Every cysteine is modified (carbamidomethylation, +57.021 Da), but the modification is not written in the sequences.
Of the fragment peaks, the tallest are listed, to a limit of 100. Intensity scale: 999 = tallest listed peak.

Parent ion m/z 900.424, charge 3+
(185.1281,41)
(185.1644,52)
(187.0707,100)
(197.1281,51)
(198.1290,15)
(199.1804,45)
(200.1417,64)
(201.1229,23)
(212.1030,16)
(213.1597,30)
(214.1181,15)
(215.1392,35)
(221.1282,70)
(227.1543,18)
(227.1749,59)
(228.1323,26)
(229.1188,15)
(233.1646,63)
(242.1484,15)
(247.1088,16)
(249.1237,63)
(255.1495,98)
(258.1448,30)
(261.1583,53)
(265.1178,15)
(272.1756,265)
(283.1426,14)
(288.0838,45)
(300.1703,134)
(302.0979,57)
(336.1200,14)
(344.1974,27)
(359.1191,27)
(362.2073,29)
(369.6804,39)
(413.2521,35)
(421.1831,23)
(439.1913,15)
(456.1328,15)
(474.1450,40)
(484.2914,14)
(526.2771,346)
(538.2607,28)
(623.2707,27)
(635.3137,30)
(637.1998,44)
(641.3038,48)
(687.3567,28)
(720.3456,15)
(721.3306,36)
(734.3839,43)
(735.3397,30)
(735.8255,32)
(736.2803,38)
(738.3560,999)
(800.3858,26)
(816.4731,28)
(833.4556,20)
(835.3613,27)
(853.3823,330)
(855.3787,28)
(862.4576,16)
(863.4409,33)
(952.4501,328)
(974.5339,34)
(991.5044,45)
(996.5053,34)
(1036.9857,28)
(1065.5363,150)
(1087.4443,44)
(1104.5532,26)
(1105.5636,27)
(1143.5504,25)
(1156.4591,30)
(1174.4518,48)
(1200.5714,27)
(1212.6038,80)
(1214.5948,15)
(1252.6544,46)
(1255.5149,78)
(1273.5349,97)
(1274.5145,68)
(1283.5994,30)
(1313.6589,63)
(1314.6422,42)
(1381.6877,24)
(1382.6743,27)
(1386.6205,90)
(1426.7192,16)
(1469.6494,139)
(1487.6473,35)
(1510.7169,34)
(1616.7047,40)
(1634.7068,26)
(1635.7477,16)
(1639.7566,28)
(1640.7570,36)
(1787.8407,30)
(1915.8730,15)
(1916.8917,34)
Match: DADGDYVVDHSVLTFLVDPDGFFR
Confidence: 99%
PTMs: none
Calculated monoisotopic mass: 2698.2551 Da
Matched intensity: 67%
From protein: Synthesis of cytochrome C oxidase 2 (A0A674GTP2)
Position in protein: 238-261
Species: Taeniopygia guttata
Marked peaks: int(VL-CO) (185.1644), b2 (187.0707), int(LT-H2O) (197.1281), int(LT-H2O) iso1 (198.1290), int(VL) (213.1597), int(LT) (215.1392), int(TF-CO) (221.1282), int(FL-CO) (233.1646), int(TF) (249.1237), int(FL) (261.1583), int(DGD) (288.0838), b3 (302.0979), int(GDY) (336.1200), b4 (359.1191), int(YVV) (362.2073), y6^2 (369.6804), int(VDHS) (439.1913), b5-H2O (456.1328), b5 (474.1450), y4 (526.2771), b6 (637.1998), y5 (641.3038), y6-H2O (720.3456), y6-NH3 (721.3306), b14-H2O^2 (735.3397), b7 (736.2803), y6 (738.3560), y7 (853.3823), y8 (952.4501), y9 (1065.5363), b10 (1087.4443), y19-H2O^2 (1104.5532), b11-H2O (1156.4591), b11 (1174.4518), y10 (1212.6038), b12-H2O (1255.5149), b12 (1273.5349), y23-H2O^2 (1283.5994), y11 (1313.6589), b13 (1386.6205), y12 (1426.7192), b14-H2O (1469.6494), b14 (1487.6473), b15-H2O (1616.7047), b15 (1634.7068)

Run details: Species: Taeniopygia guttata. Recorded for this sample: run type: fraction series; extract: RIPA buffer protein extract, SDS-PAGE in-gel tryptic digest. The digest was prepared with trypsin. The mass spectrometer used was Q Exactive, with HCD as the fragmentation method.